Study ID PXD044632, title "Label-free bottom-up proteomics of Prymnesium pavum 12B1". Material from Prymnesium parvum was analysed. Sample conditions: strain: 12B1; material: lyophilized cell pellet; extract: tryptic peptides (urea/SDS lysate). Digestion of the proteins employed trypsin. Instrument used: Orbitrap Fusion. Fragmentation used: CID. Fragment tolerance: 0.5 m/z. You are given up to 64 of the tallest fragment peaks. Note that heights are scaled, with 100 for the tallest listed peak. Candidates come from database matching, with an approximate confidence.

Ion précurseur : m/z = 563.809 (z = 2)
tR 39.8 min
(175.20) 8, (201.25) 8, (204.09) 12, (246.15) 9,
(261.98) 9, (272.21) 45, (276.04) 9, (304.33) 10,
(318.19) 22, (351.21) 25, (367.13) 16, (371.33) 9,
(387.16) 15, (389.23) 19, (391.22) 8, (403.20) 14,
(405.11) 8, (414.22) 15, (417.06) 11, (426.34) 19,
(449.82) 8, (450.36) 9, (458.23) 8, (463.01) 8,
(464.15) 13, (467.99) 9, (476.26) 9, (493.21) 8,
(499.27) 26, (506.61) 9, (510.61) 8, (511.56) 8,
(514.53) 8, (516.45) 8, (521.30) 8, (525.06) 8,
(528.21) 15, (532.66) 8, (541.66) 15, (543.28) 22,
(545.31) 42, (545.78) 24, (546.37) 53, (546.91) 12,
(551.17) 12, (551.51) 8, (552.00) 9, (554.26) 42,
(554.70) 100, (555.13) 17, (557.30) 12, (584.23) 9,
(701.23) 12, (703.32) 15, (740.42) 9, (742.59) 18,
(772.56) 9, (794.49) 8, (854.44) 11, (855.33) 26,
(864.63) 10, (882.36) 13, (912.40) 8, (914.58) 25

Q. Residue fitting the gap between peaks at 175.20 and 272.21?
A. The match is proline (P): gap 97.01, residue mass 97.05.

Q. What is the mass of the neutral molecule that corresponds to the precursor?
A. (m/z − 1.00728) × 2 = 1125.603 Da.

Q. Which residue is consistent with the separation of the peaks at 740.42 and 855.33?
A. The separation is 114.91, consistent with aspartate (D) at residue mass 115.03.

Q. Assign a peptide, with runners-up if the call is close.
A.
1. IVAAASAGVDPR (confidence 95%)

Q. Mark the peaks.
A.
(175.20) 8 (y1), (201.25) 8 (none), (204.09) 12 (none), (246.15) 9 (none),
(261.98) 9 (none), (272.21) 45 (y2), (276.04) 9 (none), (304.33) 10 (none),
(318.19) 22 (none), (351.21) 25 (y7^2+), (367.13) 16 (none), (371.33) 9 (none),
(387.16) 15 (y3), (389.23) 19 (none), (391.22) 8 (none), (403.20) 14 (none),
(405.11) 8 (none), (414.22) 15 (none), (417.06) 11 (none), (426.34) 19 (b5),
(449.82) 8 (none), (450.36) 9 (none), (458.23) 8 (y10^2+), (463.01) 8 (none),
(464.15) 13 (none), (467.99) 9 (none), (476.26) 9 (none), (493.21) 8 (none),
(499.27) 26 (none), (506.61) 9 (none), (510.61) 8 (none), (511.56) 8 (none),
(514.53) 8 (none), (516.45) 8 (none), (521.30) 8 (none), (525.06) 8 (none),
(528.21) 15 (none), (532.66) 8 (none), (541.66) 15 (none), (543.28) 22 (y5),
(545.31) 42 (none), (545.78) 24 (none), (546.37) 53 (none), (546.91) 12 (none),
(551.17) 12 (none), (551.51) 8 (none), (552.00) 9 (none), (554.26) 42 (none),
(554.70) 100 (prec-H2O^2+), (555.13) 17 (none), (557.30) 12 (none), (584.23) 9 (b7),
(701.23) 12 (y7), (703.32) 15 (none), (740.42) 9 (b9), (742.59) 18 (none),
(772.56) 9 (y8), (794.49) 8 (none), (854.44) 11 (none), (855.33) 26 (b10),
(864.63) 10 (none), (882.36) 13 (none), (912.40) 8 (none), (914.58) 25 (y10)

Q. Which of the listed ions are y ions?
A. y1, y2, y3, y5, y7, y8 and y10.

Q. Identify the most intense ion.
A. For m/z 554.70, the assignment is prec-H2O^2+: the whole peptide after loss of water.

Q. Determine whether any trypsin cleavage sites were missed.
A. The peptide contains none.

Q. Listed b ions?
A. b5, b7, b9 and b10.